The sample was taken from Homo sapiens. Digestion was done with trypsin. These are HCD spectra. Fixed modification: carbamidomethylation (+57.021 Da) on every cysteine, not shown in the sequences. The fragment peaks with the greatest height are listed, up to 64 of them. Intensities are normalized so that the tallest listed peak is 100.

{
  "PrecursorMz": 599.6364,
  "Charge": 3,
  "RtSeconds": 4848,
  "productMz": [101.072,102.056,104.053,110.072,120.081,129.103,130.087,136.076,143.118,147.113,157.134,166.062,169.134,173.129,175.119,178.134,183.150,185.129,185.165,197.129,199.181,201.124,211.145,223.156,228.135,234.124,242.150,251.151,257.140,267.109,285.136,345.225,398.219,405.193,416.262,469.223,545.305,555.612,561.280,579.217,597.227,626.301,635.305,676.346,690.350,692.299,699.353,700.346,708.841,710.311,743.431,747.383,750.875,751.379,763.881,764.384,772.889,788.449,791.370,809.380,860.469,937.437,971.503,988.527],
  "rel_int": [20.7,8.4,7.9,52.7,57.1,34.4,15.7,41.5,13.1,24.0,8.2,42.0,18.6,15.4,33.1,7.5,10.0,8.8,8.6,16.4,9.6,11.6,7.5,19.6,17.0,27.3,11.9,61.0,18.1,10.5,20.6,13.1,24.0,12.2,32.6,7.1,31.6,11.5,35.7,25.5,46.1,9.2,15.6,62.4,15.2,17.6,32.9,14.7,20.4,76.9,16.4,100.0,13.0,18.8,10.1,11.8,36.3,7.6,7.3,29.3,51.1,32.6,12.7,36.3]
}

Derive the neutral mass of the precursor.
That works out to 1795.887 Da: (m/z − 1.00728) × 3.

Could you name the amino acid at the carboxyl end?
R, arginine.

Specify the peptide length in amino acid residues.
Its length is 16 residues.

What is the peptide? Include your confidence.
EHDSQIVQIAMEAGLR
Confidence in the match: 99%

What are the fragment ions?
101.072 imm. Q; 102.056 a_1; 104.053 imm. M; 110.072 imm. H; 157.134 IA-CO internal; 175.119 y_1; 185.129 IA internal; 228.135 VQ internal; 242.150 QI internal; 267.109 b_2; 345.225 y_3; 405.193 b_7++; 416.262 y_4; 469.223 b_8++; 545.305 y_5; 561.280 b_10++; 579.217 b_5-H2O; 597.227 b_5; 676.346 y_6; 692.299 b_6-H2O; 710.311 b_6; 747.383 y_7; 791.370 b_7-H2O; 809.380 b_7; 860.469 y_8; 937.437 b_8; 971.503 y_9-NH3; 988.527 y_9

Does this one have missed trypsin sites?
None were missed.

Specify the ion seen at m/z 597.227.
That's b_5 at m/z 597.227, in other words the first 5 residues (EHDSQ), charge 1+.

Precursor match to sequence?
Computed m/z 599.6368, giving -0.7 ppm error.

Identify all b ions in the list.
b2, b5, b6, b7, b8 and b10.